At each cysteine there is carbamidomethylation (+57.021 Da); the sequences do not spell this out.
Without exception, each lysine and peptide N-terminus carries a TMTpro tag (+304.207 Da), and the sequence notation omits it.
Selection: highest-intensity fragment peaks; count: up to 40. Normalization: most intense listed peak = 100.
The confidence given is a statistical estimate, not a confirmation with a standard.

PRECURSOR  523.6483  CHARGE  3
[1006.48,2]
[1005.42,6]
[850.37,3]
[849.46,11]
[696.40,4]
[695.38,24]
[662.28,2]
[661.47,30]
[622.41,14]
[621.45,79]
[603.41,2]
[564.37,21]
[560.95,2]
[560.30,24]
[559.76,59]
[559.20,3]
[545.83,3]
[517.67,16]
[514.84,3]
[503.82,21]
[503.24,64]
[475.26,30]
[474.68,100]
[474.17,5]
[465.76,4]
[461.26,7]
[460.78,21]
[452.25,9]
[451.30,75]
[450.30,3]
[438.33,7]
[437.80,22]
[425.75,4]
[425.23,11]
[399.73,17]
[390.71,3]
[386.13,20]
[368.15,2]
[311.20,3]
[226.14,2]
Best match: FDQPGVGLK
ID confidence: 0.99
Other contenders: none close
Mods: only the fixed ones
Explained intensity: 66%
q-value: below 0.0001
From protein: Glutamate-binding protein of ABC transporter system (KY5_5909c, A0A291QHD0)
Species: Streptomyces formicae
Measured neutral mass: 1567.923 Da
Order not fixed by the main ion series: F1-Q3, P4-G5
Peak labels:
226.14,y1++
311.20,y3++
425.23,b5++
437.80,y6++
451.30,y1
465.76,b6-H2O++
474.68,b6++
503.24,b7++
517.67,precursor-H2O+++
560.30,b8++
564.37,y2
603.41,y3-H2O
621.45,y3
622.41,y3 isotope
695.38,b3
696.40,b3 isotope
849.46,b5
850.37,b5 isotope
1005.42,b7
1006.48,b7 isotope

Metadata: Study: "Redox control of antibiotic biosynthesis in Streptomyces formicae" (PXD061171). Taxonomy: Streptomyces formicae. The proteins had been digested by trypsin. MS2 spectra: CID, acquired on Orbitrap Eclipse. Fragment masses are of low resolution, good to about 0.5 m/z.